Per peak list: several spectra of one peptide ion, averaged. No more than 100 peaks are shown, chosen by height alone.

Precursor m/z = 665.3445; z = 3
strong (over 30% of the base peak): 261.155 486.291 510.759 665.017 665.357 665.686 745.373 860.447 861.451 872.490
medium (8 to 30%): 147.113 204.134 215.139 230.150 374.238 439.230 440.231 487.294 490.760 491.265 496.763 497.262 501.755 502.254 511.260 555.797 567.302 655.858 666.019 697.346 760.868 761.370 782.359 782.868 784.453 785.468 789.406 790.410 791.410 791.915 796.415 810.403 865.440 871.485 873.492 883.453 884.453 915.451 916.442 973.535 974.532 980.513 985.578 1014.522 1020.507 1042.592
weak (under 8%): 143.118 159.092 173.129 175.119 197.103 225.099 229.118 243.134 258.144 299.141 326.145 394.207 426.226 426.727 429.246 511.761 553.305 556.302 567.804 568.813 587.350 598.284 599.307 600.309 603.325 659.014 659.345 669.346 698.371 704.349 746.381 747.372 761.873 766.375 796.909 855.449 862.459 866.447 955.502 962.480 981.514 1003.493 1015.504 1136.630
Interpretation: Q[-17.0265]ATKGEVVSHIASDN[+0.9840]VLGGK - very strong
Theoretical neutral mass: 1993.0116 Da; Matched intensity: 24%; Backbone bonds with an ion: 10 of 19; From protein: Ribose import binding protein RbsB (rbsB, P02925); Location: 116-135; Residues the ladder does not order: Q1-E6, A12-V16
Ions assigned:
y1+	147.113
y2+	204.134
y3+	261.155
y4+	374.238
b6+	598.284
b7+	697.346
b8+	796.415
b9+	883.453
b10+	1020.507
b10++	510.759
b11++	567.302
b4-H2O+	394.207
b9-H2O+	865.440
b10-NH3+	1003.493
b10-H2O++	501.755
b19-H2O++	915.451
a7+	669.346
a9+	855.449
b10-H2O++ isotope	502.254
b10++ isotope	511.260
b10++ 2nd isotope	511.761
b11++ isotope	567.804
b9-H2O+ isotope	866.447
b9+ isotope	884.453

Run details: organism=Escherichia coli. Which fragmentation method? HCD.